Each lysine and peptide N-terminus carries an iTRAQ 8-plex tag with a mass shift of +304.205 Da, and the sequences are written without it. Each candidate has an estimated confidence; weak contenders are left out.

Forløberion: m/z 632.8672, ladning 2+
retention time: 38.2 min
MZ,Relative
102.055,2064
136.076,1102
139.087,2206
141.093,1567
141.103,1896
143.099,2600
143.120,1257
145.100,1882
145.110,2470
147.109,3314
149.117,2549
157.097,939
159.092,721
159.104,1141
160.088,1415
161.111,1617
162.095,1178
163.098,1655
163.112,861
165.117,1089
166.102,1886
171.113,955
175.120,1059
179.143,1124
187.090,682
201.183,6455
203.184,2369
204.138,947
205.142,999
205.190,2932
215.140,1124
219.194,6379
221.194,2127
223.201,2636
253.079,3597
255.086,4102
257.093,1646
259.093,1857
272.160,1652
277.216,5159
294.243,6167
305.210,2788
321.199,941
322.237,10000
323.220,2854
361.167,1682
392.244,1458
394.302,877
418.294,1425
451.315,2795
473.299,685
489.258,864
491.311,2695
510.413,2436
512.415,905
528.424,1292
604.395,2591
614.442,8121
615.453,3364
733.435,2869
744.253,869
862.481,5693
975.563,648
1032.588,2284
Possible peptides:
1) SVLEEIGLT - 99%
Mods: only the fixed ones
Elemental formula: C49[13C]7H97N12[15N]O19
Precursor error: -2.4 ppm
Backbone bonds with an ion: 7 of 8
Order not fixed by the main ion series: L8-T9
Interpreted peaks: {"b1": 392.244, "b2": 491.311, "b3": 604.395, "b4": 733.435, "b5": 862.481, "b6": 975.563, "b7": 1032.588, "y1-H2O": 102.055, "y2-H2O": 215.140, "y3-H2O": 272.160, "b2-H2O": 473.299, "cleaved tag": 305.210}

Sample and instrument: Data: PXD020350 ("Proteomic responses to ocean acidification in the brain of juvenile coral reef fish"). The sample was obtained from Acanthochromis polyacanthus. Conditions of this sample: material: whole brain; time: juvenile, 5 weeks old; extract: protein, tryptic peptides, SCX fractionated; mixed channels: control and elevated CO2 (short-term, long-term, inter-generational) for sensitive and tolerant parental phenotypes. Enzymatic digestion was performed using trypsin. Measured on Q Exactive HF.